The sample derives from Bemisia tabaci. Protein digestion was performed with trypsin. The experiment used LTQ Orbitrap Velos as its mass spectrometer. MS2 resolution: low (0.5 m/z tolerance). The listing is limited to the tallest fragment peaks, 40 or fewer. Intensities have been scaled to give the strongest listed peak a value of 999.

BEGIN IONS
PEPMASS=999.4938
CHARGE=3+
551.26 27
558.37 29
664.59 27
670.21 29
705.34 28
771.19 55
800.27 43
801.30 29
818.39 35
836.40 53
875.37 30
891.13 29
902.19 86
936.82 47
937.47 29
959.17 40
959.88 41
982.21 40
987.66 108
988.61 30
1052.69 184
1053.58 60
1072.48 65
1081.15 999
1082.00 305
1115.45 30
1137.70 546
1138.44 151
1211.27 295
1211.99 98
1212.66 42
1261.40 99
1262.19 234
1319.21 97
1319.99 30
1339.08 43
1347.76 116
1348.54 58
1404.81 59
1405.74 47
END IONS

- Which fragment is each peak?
  y4 551.26 | y11^2+ 664.59 | y13^2+ 771.19 | y15^2+ 902.19 | y18^2+ 1052.69 | y19^2+ 1081.15 | y20^2+ 1137.70 | y21^2+ 1211.27 | y22^2+ 1261.40 | y23^2+ 1319.21 | y24^2+ 1347.76 | y25^2+ 1404.81 | b8 836.40 | b7-H2O 705.34 | b8-H2O 818.39 | b9-H2O 875.37

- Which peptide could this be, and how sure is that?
  STNGDTFLGGEDFDNVLVNHLVTEFKK
Assignment confidence: 99%
Also possible: none

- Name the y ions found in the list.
  y4, y11, y13, y15, y18, y19, y20, y21, y22, y23, y24 and y25.

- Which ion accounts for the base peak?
  Ion y19^2+ is the peak at m/z 1081.15: the last 19 residues (GGEDFDNVLVNHLVTEFKK), charge 2+.